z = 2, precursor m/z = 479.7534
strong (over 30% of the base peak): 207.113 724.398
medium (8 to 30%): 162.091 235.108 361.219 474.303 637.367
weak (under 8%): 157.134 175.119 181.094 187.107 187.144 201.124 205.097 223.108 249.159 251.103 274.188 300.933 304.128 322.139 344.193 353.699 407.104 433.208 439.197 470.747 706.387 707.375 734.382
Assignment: SFSYLSVR [near certain]
Mods: none | Precursor mass error: +0.3 ppm | Share of listed intensity explained: 93% | Bonds covered: 6 of 7 | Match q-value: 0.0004 | Neutral mass: 957.492 Da | Order not fixed by the main ion series: S1-F2
Peaks accounted for: 207.11 (a2+); 724.40 (y6+); 474.30 (y4+); 637.37 (y5+); 235.11 (b2+); 361.22 (y3+); 175.12 (y1+); 223.11 (internal-SY-CO); 304.13 (b3-H2O+); 322.14 (b3+); 706.39 (y6-H2O+); 251.10 (internal-SY); 274.19 (y2+); 344.19 (y3-NH3+); 707.38 (y6-NH3+); 470.75 (precursor-H2O++); 353.70 (y6-H2O++); 187.11 (internal-SV); 201.12 (internal-LS)

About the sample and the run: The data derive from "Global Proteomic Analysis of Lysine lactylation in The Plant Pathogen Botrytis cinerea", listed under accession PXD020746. Enzymatic digestion was performed using trypsin. The measurements used Q Exactive HF as the mass spectrometer and HCD for fragmentation.